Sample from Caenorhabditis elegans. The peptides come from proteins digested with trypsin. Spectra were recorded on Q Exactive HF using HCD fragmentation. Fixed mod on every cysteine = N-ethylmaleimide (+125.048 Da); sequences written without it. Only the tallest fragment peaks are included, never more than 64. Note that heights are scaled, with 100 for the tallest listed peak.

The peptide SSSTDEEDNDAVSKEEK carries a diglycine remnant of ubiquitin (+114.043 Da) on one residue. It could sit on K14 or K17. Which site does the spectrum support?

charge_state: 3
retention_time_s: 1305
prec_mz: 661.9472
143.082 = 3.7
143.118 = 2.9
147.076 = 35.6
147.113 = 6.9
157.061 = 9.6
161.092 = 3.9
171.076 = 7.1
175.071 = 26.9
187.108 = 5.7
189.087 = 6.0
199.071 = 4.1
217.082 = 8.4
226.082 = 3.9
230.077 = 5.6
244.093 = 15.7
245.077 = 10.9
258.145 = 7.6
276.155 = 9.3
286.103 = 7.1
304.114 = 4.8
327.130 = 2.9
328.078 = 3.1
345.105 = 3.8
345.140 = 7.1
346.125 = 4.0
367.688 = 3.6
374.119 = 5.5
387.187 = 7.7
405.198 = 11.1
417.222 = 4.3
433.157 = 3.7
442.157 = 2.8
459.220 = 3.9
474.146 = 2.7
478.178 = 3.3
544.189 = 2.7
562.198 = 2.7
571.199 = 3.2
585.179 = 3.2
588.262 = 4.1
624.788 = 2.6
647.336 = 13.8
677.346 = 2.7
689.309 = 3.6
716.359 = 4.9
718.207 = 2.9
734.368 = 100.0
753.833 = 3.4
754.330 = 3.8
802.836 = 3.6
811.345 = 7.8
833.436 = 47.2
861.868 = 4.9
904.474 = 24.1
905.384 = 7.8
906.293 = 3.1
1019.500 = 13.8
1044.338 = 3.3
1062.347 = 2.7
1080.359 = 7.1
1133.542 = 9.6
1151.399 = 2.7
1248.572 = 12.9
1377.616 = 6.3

y1+ at 147.113, y2+ at 276.155 and y3+ at 405.198 will fit K14 but will not fit K17. K14 is the site: SSSTDEEDNDAVSK(gg)EEK.

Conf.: confident, 99%
Fragment assignments:
| m/z | ion |
|---|---|
| 147.076 | a2+ |
| 147.113 | y1+ |
| 157.061 | b2-H2O+ |
| 161.092 | internal-ST-CO |
| 171.076 | internal-ST-H2O |
| 175.071 | b2+ |
| 187.108 | internal-VS |
| 189.087 | internal-ST |
| 199.071 | internal-TD-H2O |
| 217.082 | internal-TD |
| 230.077 | internal-DN |
| 244.093 | b3-H2O+ |
| 245.077 | internal-DE |
| 258.145 | y2-H2O+ |
| 276.155 | y2+ |
| 286.103 | internal-STD-H2O |
| 304.114 | internal-STD |
| 345.105 | internal-DND |
| 345.140 | b4-H2O+ |
| 346.125 | internal-TDE |
| 367.688 | y5++ |
| 374.119 | internal-DEE |
| 387.187 | y3-H2O+ |
| 405.198 | y3+ |
| 417.222 | y6++ |
| 433.157 | internal-STDE |
| 459.220 | internal-SK(gg)E |
| 474.146 | internal-EDND |
| 478.178 | b5+ |
| 588.262 | internal-SK(gg)EE |
| 624.788 | y10++ |
| 647.336 | y4+ |
| 689.309 | y11++ |
| 716.359 | y5-H2O+ |
| 734.368 | y5+ |
| 753.833 | y12++ |
| 754.330 | y12++ isotope |
| 802.836 | y13-NH3++ |
| 811.345 | y13++ |
| 833.436 | y6+ |
| 861.868 | y14++ |
| 904.474 | y7+ |
| 905.384 | y15++ |
| 1019.500 | y8+ |
| 1062.347 | b10-H2O+ |
| 1080.359 | b10+ |
| 1133.542 | y9+ |
| 1151.399 | b11+ |
| 1248.572 | y10+ |
| 1377.616 | y11+ |